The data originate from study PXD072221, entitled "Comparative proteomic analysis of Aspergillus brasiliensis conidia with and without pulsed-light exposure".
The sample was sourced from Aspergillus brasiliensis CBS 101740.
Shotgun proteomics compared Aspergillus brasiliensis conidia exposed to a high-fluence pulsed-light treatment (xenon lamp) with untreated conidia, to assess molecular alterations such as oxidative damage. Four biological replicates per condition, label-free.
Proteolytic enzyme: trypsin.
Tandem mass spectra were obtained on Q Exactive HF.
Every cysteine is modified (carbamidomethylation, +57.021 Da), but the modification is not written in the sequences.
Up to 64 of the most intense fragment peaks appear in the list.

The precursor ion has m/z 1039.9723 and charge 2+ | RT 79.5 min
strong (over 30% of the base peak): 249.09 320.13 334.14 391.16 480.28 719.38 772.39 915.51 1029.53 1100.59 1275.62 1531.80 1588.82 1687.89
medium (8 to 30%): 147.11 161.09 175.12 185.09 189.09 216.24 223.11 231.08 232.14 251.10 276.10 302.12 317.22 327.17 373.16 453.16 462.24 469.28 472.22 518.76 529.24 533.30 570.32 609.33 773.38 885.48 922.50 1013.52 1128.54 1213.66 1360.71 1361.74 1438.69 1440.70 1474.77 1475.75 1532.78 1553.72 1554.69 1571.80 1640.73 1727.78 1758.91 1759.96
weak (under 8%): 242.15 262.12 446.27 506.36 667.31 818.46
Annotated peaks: {"147.11": "y1", "161.09": "a2", "189.09": "b2", "317.22": "y3", "334.14": "b3-H2O", "391.16": "int. FDQ", "453.16": "int. YSSD", "480.28": "y4", "609.33": "y5", "772.39": "y6", "885.48": "y7", "1013.52": "y8", "1128.54": "y9", "1275.62": "y10", "1438.69": "y11", "1553.72": "y12", "1640.73": "y13", "1727.78": "y14"}
Sequences that fit:
1. TSYSSDYFDQIYEYGLK, 90%
Formula: C96H131N19O33; Matched intensity: 32%; Bonds covered: 14 of 16; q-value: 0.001; Organism: Aspergillus brasiliensis; Precursor neutral mass: 2077.930 Da; Order not shown by the fragments: T1-S2, G15-L16